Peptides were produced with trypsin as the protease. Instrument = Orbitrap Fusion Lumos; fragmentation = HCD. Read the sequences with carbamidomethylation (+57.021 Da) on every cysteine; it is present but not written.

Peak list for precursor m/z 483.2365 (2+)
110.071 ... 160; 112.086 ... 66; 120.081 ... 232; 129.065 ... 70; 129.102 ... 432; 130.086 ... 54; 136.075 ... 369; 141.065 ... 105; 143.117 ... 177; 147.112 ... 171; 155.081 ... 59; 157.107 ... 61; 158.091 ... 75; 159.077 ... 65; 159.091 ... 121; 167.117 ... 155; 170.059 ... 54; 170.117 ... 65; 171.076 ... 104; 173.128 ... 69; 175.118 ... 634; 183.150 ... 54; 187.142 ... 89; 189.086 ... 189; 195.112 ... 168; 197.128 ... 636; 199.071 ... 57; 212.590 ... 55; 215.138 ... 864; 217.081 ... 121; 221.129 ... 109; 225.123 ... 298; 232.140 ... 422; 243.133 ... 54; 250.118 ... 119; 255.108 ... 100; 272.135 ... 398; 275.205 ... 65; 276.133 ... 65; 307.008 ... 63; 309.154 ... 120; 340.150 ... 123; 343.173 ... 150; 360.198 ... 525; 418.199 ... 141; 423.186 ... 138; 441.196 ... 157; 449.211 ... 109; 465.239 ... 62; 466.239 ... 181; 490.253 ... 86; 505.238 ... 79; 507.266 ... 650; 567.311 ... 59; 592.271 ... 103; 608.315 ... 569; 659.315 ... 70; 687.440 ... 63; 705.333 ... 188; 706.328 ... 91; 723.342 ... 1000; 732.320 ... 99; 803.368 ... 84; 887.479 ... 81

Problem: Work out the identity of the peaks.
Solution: y1 +R at 175.12 | y2 +G at 232.14 | y3 +Q at 360.20 | y4 +F at 507.27 | y5 +T at 608.32 | y6 +D at 723.34 | b2 +EL at 243.13 | y1-H2O at 157.11 | y1-NH3 at 158.09 | y3-NH3 at 343.17 | y6-H2O at 705.33 | b2-H2O at 225.12 | b3-H2O at 340.15 | b4-H2O at 441.20 | a2 at 215.14 | internal DT-CO at 189.09 | internal DT-H2O at 199.07 | internal DT at 217.08 | internal FQ at 276.13 | imm(R-NH3) at 112.09 | imm(F) at 120.08

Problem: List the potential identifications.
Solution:
- ELDTFQGR (0.99)

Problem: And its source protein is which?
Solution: DEAD-box ATP-dependent RNA helicase 50 (RH50, Q8GUG7), residues 298 to 305; the same sequence is also encoded elsewhere (other genes: 1).

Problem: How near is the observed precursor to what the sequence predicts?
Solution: The m/z should be 483.2380 in theory, so the error is -3.1 ppm.

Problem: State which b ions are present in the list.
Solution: b2.

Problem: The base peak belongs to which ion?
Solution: m/z 723.342 is due to y6, that is, the last 6 residues (DTFQGR), charge 1+.